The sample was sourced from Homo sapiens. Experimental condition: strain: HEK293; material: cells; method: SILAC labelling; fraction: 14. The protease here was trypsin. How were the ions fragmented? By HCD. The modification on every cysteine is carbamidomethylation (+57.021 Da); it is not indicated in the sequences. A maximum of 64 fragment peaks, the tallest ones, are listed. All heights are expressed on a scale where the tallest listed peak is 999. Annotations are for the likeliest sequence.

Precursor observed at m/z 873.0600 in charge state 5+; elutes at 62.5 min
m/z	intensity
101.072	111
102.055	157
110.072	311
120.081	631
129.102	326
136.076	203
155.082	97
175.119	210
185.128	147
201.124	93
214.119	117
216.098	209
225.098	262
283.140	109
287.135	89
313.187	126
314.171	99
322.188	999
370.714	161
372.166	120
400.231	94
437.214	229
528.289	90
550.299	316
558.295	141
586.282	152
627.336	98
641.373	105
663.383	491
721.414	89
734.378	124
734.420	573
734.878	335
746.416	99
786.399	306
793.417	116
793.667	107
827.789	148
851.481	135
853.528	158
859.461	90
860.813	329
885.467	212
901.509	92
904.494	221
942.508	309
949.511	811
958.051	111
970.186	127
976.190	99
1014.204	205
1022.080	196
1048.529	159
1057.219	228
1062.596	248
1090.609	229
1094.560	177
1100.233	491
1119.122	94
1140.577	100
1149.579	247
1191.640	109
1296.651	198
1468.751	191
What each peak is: 322.19 [y2], 949.51 [y8], 120.08 [imm. F], 734.42 [y6], 1100.23 [b29+++], 663.38 [y5], 860.81 [b23+++], 550.30 [y4], 110.07 [imm. H], 942.51 [b25+++], 225.10 [SH internal], 1062.60 [y9], 1090.61 [b19++], 437.21 [y3], 1057.22 [b28+++], 904.49 [b24+++], 175.12 [y1], 216.10 [NT internal], 1014.20 [b27+++], 1022.08 [b18++], 370.71 [b6++], 102.06 [imm. E], 827.79 [b22+++], 185.13 [IA internal], 313.19 [QAI internal], 372.17 [SHF internal], 101.07 [imm. Q], 958.05 [b17++], 1191.64 [y10], 314.17 [b5++], 746.42 [b20+++], 976.19 [b26+++], 627.34 [b5], 155.08 [GP internal], 1119.12 [b20++], 201.12 [IS internal], 901.51 [b16++], 287.14 [SQA internal]
Assignment: RSHFVLIAGEPLREPVIQHGPFVMNTNEEISQAILDFR selected as M+1
Match probability: 85%
Could also be: other (15%)
Modifications: none | Elemental formula: C196H307N55O56S | Calculated monoisotopic mass: 4359.2586 Da | Intensity explained: 69% | Cleavages seen: 22 of 37 | Source protein: Pirin (PIR, O00625) | Protein's organism: Homo sapiens